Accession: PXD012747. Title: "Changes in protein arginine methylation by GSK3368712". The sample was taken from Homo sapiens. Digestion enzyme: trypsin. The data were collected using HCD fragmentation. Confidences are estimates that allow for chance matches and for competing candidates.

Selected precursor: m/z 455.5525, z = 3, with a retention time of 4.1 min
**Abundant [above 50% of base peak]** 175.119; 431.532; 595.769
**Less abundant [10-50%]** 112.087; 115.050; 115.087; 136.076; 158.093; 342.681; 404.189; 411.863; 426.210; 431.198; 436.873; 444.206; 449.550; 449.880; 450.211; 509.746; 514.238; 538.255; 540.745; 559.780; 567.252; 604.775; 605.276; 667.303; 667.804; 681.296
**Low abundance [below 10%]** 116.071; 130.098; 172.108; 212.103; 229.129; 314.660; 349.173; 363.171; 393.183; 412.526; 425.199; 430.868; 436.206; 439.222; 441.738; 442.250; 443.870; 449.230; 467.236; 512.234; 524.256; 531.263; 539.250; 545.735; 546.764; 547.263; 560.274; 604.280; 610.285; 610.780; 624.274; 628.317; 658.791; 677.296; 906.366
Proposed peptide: GGR(+14.02)GGDR(+14.02)GGYGGDR - 85% or none of these - 15%
Elemental formula: C53H85N23O20; Theoretical neutral mass: 1363.6341 Da; Mass error: +1.1 ppm; Share of listed intensity explained: 54%; Cleavages seen: 11 of 13; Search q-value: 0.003; Protein's organism: Homo sapiens; Residues the ladder does not order: G5-D6
Marked peaks: y1 (175.119), b13²⁺ (595.769), y11²⁺ (540.745), parent-NH3³⁺ 13C (450.211), b6 (514.238), y8²⁺ (426.210), parent-NH3³⁺ (449.880), y7 (681.296), y4 (404.189), imm(Y) (136.076), b12²⁺ (538.255), imm(R-NH3) (112.087), parent-H2O³⁺ (449.550), y1-NH3 (158.093), y5 (567.252), b7²⁺ (342.681), b11²⁺ (509.746), b2 (115.050), y6 (624.274), y10²⁺ (512.234)